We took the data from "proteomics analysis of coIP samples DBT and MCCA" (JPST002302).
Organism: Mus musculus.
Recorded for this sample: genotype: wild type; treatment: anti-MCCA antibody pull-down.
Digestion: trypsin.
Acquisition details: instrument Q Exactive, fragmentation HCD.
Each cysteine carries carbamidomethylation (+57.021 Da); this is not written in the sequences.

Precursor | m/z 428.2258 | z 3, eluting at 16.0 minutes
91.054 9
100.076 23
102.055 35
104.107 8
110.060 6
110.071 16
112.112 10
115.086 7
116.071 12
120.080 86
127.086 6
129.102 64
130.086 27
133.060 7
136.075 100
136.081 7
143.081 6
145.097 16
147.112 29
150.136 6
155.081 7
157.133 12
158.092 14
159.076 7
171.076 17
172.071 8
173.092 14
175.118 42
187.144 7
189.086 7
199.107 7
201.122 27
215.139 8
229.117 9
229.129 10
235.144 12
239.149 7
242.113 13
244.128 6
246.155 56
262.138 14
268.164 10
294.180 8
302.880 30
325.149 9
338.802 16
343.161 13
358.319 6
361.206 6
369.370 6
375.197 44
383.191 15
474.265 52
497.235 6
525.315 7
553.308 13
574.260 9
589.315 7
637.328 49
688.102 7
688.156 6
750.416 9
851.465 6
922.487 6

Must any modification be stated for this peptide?
Modifications to report: none.

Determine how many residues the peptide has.
It contains 12 residues.

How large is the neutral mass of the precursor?
1281.656 Da, calculated as (m/z − 1.00728) × 3.

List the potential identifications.
ATSTATLYVEAR (prob. 99%)

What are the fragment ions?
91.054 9 ?
100.076 23 ?
102.055 35 immonium E
104.107 8 ?
110.060 6 ?
110.071 16 ?
112.112 10 ?
115.086 7 ?
116.071 12 ?
120.080 86 ?
127.086 6 ?
129.102 64 ?
130.086 27 ?
133.060 7 ?
136.075 100 immonium Y
136.081 7 ?
143.081 6 ?
145.097 16 a2
147.112 29 ?
150.136 6 ?
155.081 7 b2-18
157.133 12 ?
158.092 14 y1-17
159.076 7 ?
171.076 17 internal TS-18
172.071 8 ?
173.092 14 b2
175.118 42 y1
187.144 7 internal TL-28
189.086 7 internal TS
199.107 7 ?
201.122 27 internal VE-28
215.139 8 internal TL
229.117 9 internal VE
229.129 10 y2-17
235.144 12 ?
239.149 7 ?
242.113 13 b3-18
244.128 6 ?
246.155 56 y2
262.138 14 ?
268.164 10 ?
294.180 8 ?
302.880 30 ?
325.149 9 ?
338.802 16 ?
343.161 13 b4-18
358.319 6 ?
361.206 6 ?
369.370 6 ?
375.197 44 y3
383.191 15 ?
474.265 52 y4
497.235 6 ?
525.315 7 ?
553.308 13 ?
574.260 9 ?
589.315 7 ?
637.328 49 y5
688.102 7 ?
688.156 6 ?
750.416 9 y6
851.465 6 y7
922.487 6 y8

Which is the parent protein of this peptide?
Titin (Ttn, A2ASS6), residues 3051 to 3062.